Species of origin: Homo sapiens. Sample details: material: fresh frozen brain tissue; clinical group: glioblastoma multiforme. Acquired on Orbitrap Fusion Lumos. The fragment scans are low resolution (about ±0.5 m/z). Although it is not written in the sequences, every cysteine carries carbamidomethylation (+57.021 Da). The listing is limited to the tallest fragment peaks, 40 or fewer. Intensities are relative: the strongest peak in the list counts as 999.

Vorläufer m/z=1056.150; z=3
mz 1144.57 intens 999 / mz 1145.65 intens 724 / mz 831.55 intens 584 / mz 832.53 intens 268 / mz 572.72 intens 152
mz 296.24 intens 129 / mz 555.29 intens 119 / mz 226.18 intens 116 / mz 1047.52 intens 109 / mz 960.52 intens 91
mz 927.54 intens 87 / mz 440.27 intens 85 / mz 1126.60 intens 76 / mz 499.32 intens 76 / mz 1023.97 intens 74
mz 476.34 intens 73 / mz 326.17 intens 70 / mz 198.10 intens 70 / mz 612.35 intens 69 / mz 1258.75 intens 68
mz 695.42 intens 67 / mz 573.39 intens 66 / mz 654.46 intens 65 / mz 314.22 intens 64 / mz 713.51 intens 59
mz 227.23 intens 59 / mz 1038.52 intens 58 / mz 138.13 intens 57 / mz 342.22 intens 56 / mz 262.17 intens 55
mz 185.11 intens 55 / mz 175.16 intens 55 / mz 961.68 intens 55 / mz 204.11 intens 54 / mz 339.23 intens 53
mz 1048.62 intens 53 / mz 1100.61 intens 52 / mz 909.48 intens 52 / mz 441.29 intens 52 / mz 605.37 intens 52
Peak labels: -
Matches: unidentified
Neutral mass: 3165.428 Da